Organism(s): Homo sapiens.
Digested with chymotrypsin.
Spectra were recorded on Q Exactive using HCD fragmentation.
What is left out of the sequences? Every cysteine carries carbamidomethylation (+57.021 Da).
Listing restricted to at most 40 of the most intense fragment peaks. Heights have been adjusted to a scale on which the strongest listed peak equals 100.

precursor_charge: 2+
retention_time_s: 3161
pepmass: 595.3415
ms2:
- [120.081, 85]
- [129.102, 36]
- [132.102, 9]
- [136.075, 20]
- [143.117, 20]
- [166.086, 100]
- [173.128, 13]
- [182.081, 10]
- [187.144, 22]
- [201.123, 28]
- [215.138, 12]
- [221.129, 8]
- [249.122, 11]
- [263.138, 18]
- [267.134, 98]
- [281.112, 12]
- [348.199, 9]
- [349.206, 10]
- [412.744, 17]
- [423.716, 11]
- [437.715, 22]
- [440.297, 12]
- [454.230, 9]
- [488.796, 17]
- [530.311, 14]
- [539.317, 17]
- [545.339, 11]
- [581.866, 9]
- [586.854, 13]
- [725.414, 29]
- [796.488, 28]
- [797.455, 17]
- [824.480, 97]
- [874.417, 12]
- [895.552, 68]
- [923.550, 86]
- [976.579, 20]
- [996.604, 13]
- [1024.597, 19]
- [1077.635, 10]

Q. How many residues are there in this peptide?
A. Its length is 11 residues.

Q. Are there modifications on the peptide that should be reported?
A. No, there is none to report.

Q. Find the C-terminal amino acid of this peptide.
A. It is phenylalanine (F).

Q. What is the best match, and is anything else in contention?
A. GILRPGMVVTF (99%)

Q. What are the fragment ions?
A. {"y1": 166.09, "y2": 267.13, "b8": 824.48, "b9": 923.55, "imm. F": 120.08, "a9": 895.55, "b7": 725.41, "a8": 796.49, "int(VT)": 201.12, "a2": 143.12, "b10": 1024.60, "b8^2+": 412.74, "int(VT-CO)": 173.13, "a10": 996.60, "b4": 440.30, "y2-H2O": 249.12}